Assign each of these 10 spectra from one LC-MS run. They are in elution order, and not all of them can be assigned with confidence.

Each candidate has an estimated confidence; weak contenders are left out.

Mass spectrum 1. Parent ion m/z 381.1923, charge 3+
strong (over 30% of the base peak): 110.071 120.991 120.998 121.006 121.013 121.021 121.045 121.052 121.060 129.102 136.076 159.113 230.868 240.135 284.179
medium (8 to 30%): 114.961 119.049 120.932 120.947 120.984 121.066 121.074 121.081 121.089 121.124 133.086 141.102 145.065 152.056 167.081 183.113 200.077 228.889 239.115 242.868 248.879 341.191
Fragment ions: no ion series assigned
Assignment: no reliable match
Measured neutral mass: 1140.555 Da

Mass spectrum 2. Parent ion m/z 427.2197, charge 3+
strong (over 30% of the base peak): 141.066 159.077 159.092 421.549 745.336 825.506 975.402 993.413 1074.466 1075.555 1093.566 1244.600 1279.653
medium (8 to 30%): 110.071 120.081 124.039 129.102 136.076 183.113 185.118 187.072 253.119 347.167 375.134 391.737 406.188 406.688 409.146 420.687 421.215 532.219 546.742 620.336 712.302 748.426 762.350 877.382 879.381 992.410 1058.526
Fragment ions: 620.336 = y4 | 748.426 = y5 | 532.219 = b4 | 1075.555 = b8 | 1058.526 = b8-NH3 | 421.215 = parent-H2O³⁺ | 421.549 = parent-NH3³⁺ | 159.092 = imm(W)
Assignment: EMRDKMRKW
Conf.: 50%
Close rivals: other, 50%
Measured neutral mass: 1278.637 Da

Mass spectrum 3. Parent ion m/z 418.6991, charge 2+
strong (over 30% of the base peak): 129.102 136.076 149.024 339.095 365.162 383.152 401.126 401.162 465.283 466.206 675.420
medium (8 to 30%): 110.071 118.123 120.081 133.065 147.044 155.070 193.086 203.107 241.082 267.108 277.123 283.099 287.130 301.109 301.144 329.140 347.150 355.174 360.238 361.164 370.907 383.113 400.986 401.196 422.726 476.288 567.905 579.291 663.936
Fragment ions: no ion series assigned
Assignment: none found
Measured neutral mass: 835.384 Da

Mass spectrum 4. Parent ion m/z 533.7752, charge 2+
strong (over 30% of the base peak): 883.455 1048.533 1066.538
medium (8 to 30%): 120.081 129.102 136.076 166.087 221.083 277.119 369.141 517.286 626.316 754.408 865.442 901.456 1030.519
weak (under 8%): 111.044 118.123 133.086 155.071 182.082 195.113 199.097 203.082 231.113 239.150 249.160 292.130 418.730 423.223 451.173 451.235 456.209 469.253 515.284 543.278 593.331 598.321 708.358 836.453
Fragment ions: 166.087 = y1 | 423.223 = y3 | 593.331 = y5 | 708.358 = y6 | 836.453 = y7 | 418.730 = y7²⁺ | 469.253 = y8²⁺ | 451.235 = b8²⁺ | 277.119 = y2-H2O | 456.209 = b4-H2O | 626.316 = b6-H2O | 754.408 = b7-H2O | 883.455 = b8-H2O | 1066.538 = parent | 120.081 = imm(F)
Assignment: ETKDGLKEF
Conf.: 99%
PTMs: none | Precursor error: +1.5 ppm | Backbone bonds with an ion: 6 of 8 | Measured neutral mass: 1065.536 Da

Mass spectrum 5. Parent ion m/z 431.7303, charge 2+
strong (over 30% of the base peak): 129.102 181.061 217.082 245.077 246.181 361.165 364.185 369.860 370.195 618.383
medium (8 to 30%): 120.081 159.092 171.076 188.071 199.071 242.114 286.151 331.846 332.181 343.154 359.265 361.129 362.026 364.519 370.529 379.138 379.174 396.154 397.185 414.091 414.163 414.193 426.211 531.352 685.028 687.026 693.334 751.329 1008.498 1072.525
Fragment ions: 246.181 = y2 | 359.265 = y3 | 531.352 = y5 | 618.383 = y6 | 245.077 = b2 | 364.185 = b7-H2O²⁺ | 217.082 = a2
Assignment: DESTAIKV
Conf.: 75%
Close rivals: other, 25%
Measured neutral mass: 861.446 Da

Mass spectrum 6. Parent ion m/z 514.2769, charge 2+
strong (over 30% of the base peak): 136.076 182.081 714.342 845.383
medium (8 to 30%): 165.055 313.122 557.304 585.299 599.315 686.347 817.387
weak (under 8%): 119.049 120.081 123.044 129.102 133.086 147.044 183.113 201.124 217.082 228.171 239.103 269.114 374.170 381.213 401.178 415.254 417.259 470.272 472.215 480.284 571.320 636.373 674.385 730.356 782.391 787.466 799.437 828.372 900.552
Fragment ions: 182.081 = y1 | 381.213 = y3 | 480.284 = y4 | 636.373 = y6 | 799.437 = y7 | 374.170 = b3-H2O | 201.124 = a2 | 136.076 = imm(Y)
Assignment: EVYGVVKAY
Conf.: 90%
PTMs: none | Precursor error: +0.6 ppm | Backbone bonds with an ion: 5 of 8 | Measured neutral mass: 1026.539 Da
Probable second peptide in the scan: DERAIEMY, charge 2, m/z 513.73; its peaks: 313.122 = y2 | 401.178 = b3 | 472.215 = b4 | 585.299 = b5 | 714.342 = b6 | 782.391 = y6 | 845.383 = b7

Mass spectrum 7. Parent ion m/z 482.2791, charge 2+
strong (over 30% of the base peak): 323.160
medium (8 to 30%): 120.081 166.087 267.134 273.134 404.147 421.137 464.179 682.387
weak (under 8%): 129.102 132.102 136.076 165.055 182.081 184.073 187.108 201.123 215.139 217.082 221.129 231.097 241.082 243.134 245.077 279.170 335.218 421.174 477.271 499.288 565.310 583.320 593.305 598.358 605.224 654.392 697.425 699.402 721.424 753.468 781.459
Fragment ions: 166.087 = y1 | 267.134 = y2 | 721.424 = y6 | 243.134 = b2 | 499.288 = b4 | 598.358 = b5 | 697.425 = b6 | 215.139 = a2 | 120.081 = imm(F)
Assignment: LEKQVVTF
Conf.: 90%
PTMs: none | Precursor error: -0.0 ppm | Backbone bonds with an ion: 5 of 7 | Measured neutral mass: 962.544 Da

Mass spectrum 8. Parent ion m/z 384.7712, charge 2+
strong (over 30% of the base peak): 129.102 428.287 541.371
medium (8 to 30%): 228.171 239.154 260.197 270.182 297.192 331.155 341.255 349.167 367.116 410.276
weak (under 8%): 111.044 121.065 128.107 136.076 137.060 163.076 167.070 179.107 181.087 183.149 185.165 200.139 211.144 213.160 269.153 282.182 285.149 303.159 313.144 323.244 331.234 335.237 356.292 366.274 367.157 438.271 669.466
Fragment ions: no ion series assigned
Assignment: none found
Measured neutral mass: 767.528 Da

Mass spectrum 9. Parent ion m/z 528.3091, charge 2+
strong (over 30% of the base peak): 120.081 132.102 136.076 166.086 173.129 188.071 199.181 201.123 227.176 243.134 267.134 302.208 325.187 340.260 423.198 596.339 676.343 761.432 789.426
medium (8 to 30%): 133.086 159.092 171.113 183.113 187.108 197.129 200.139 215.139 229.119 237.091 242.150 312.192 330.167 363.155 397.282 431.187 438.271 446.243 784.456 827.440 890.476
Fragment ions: 132.102 = y1 | 784.456 = y7 | 201.123 = b2 | 596.339 = b6 | 242.150 = y2-H2O | 243.134 = y2-NH3 | 330.167 = y3-NH3 | 183.113 = b2-H2O | 173.129 = a2
Assignment: SLAPNIISQL
Conf.: 90%
PTMs: none | Precursor error: +1.3 ppm | Backbone bonds with an ion: 4 of 9 | Measured neutral mass: 1054.604 Da

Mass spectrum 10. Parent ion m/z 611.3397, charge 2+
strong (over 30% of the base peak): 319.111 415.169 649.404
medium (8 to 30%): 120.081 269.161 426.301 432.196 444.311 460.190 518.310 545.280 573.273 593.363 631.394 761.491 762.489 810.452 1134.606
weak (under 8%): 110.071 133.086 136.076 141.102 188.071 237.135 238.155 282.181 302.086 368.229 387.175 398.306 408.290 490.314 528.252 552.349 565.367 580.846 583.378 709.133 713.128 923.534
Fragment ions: no ion series assigned
Assignment: no reliable match
Measured neutral mass: 1220.665 Da

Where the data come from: The sample was sourced from Homo sapiens. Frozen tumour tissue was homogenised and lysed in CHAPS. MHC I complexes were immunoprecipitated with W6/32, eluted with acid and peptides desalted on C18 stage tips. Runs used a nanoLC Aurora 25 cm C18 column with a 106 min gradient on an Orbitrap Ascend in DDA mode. Recorded for this sample: material: primary tumor tissue (large intestine); clinical group: colorectal adenocarcinoma; extract: HLA class I peptides (W6/32 immunoprecipitation). These are peptides measured without any protease digest. Instrument: Orbitrap Ascend.